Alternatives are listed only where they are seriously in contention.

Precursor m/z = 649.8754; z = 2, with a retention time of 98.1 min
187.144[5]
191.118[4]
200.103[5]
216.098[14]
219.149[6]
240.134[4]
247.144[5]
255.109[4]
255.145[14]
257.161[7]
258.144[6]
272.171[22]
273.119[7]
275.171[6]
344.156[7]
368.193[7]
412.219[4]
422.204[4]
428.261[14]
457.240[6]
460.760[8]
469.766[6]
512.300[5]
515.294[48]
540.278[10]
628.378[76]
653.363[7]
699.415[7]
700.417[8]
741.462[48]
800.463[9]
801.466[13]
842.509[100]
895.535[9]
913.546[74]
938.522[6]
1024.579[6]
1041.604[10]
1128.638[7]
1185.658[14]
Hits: {"LGSQATIISGVPR": "99%"}
Precursor mass error: +0.7 ppm
Explained intensity: 84%
Precursor neutral mass: 1297.736 Da
Order not shown by the fragments: G10-V11, P12-R13
Ion assignments:
187.144[5] = ?
191.118[4] = ?
200.103[5] = internal-QA
216.098[14] = internal-SQ
219.149[6] = ?
240.134[4] = b3-H2O
247.144[5] = ?
255.109[4] = internal-GSQ-H2O
255.145[14] = y2-NH3
257.161[7] = ?
258.144[6] = b3
272.171[22] = y2
273.119[7] = internal-GSQ
275.171[6] = ?
344.156[7] = internal-GSQA
368.193[7] = b4-H2O
412.219[4] = ?
422.204[4] = ?
428.261[14] = y4
457.240[6] = b5
460.760[8] = ?
469.766[6] = ?
512.300[5] = y10-H2O++
515.294[48] = y5
540.278[10] = b6-H2O
628.378[76] = y6
653.363[7] = b7-H2O
699.415[7] = ?
700.417[8] = ?
741.462[48] = y7
800.463[9] = ?
801.466[13] = ?
842.509[100] = y8
895.535[9] = y9-H2O
913.546[74] = y9
938.522[6] = ?
1024.579[6] = y10-NH3
1041.604[10] = y10
1128.638[7] = y11
1185.658[14] = y12

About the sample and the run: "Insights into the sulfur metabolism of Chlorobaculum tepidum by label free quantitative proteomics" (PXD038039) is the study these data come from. organism=Chlorobaculum tepidum TLS. Sample details: material: whole cell lysate; time: 40 hours post incubation. Peptides were generated by digestion with trypsin. Note that fragmentation was by HCD.